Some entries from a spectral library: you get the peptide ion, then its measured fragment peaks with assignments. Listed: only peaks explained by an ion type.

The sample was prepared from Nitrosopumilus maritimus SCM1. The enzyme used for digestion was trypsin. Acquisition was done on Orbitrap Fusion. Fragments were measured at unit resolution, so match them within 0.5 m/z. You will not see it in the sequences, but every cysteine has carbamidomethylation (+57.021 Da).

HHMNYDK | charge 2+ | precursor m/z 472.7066
-----
807.3, 100 (y6)
404.2, 68 (y6^2)
388.1, 24 (b3-H2O)
275.0, 87 (b2)
262.1, 60 (y2)
247.0, 24 (a2)
147.2, 70 (y1)
136.0, 30 (imm Y)
129.1, 29 (y1-H2O)
-----
Confidence in the match: 0.99

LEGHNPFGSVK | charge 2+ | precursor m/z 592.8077
-----
943.6, 32 (y9 isotope)
942.6, 71 (y9)
922.5, 34 (b9-NH3)
749.4, 42 (y7 isotope)
748.5, 76 (y7)
635.4, 47 (y6 isotope)
634.4, 100 (y6)
583.9, 36 (parent-H2O^2)
551.2, 58 (b5)
536.3, 64 (y10^2)
527.4, 27 (y10-H2O^2)
471.8, 72 (y9^2)
443.3, 41 (y8^2)
437.3, 31 (b4)
409.2, 40 (a4)
243.1, 28 (b2)
215.1, 69 (a2)
147.1, 90 (y1)
129.1, 69 (y1-H2O)
120.1, 43 (imm F)
-----
Confidence in the match: 0.99

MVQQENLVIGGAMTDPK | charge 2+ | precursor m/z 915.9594
-----
1345.8, 18 (y13 isotope)
1344.7, 18 (y13)
1216.7, 24 (y12 isotope)
1215.7, 30 (y12)
1102.6, 15 (y11 isotope)
1101.6, 18 (y11)
989.6, 34 (y10 isotope)
988.6, 59 (y10)
890.5, 39 (y9 isotope)
889.5, 81 (y9)
843.5, 24 (b7)
826.5, 18 (b7-NH3)
777.5, 38 (y8 isotope)
776.5, 86 (y8)
719.4, 20 (y7)
616.4, 16 (b5)
591.4, 19 (y5)
460.3, 14 (y4)
445.4, 23 (y9^2)
359.2, 31 (b3 or y3)
244.2, 100 (y2)
231.2, 19 (b2)
226.2, 19 (y2-H2O)
203.2, 27 (a2)
147.1, 17 (y1)
-----
Confidence in the match: 0.99

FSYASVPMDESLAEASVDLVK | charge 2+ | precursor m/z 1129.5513
-----
1789.9, 4 (y17)
1702.9, 4 (y16)
1604.8, 61 (y15 isotope)
1603.9, 100 (y15)
1585.8, 3 (y15-H2O)
1506.8, 3 (y14)
1375.8, 5 (y13)
1358.7, 3 (y13-NH3)
1260.7, 4 (y12)
1131.7, 5 (y11)
1044.7, 3 (y10)
931.5, 6 (y9)
913.5, 5 (y9-H2O)
860.5, 4 (y8)
731.5, 6 (y7)
660.4, 5 (y6)
655.4, 5 (b6)
637.4, 8 (b6-H2O)
627.4, 4 (a6)
556.3, 4 (b5)
538.3, 10 (b5-H2O)
474.4, 5 (y4)
469.3, 5 (b4)
398.3, 6 (b3)
380.2, 9 (b3-H2O)
235.2, 5 (b2)
-----
Confidence in the match: 0.99

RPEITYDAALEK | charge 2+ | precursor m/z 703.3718
-----
1260.7, 38 (b11 isotope)
1259.7, 40 (b11)
1249.7, 8 (y11)
1131.6, 20 (b10 isotope)
1130.6, 51 (b10)
1112.6, 6 (b10-H2O)
1102.6, 22 (a10)
1018.5, 35 (b9 isotope)
1017.6, 100 (b9)
989.5, 13 (a9)
947.5, 11 (b8 isotope)
946.5, 24 (b8)
876.5, 30 (b7 isotope)
875.5, 78 (b7)
694.4, 28 (parent-H2O^2)
532.4, 6 (y5 isotope)
531.3, 34 (y5)
509.3, 16 (b9^2)
473.8, 24 (b8^2)
438.3, 12 (b7^2)
389.2, 22 (y3)
276.2, 36 (y2)
258.2, 35 (y2-H2O)
254.2, 8 (b2)
147.1, 43 (y1)
136.2, 6 (imm Y)
129.1, 23 (a1 or y1-H2O)
-----
Confidence in the match: 0.99